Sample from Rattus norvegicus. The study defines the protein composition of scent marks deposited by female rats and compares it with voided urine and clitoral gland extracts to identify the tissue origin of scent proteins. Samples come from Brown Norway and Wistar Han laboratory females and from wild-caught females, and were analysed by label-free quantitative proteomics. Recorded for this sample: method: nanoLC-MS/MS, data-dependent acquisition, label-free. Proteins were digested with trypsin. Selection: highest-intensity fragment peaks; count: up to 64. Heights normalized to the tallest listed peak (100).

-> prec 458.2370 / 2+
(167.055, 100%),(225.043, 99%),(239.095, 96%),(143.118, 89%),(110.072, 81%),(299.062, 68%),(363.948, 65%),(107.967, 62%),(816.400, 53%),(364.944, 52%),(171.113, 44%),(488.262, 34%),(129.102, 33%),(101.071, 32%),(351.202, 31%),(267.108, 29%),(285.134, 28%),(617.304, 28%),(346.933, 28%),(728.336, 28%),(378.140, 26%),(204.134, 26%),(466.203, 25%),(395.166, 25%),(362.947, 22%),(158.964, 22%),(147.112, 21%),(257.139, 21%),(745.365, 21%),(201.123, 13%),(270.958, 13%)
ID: VAQEHFGK
Posterior probability: 99%
Molecular formula: C41H62N12O12 | Monoisotopic mass: 914.4610 Da | Error: -1.7 ppm | Bonds covered: 7 of 7 | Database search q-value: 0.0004
Fragment matches:
ion	m/z
immonium Q	101.071
immonium H	110.072
y1-H2O	129.102
a2	143.118
y1	147.112
b2	171.113
y2	204.134
y3	351.202
internal QEH	395.166
internal AQEH	466.203
y4	488.262
y5	617.304
y6-NH3	728.336
y6	745.365
y7	816.400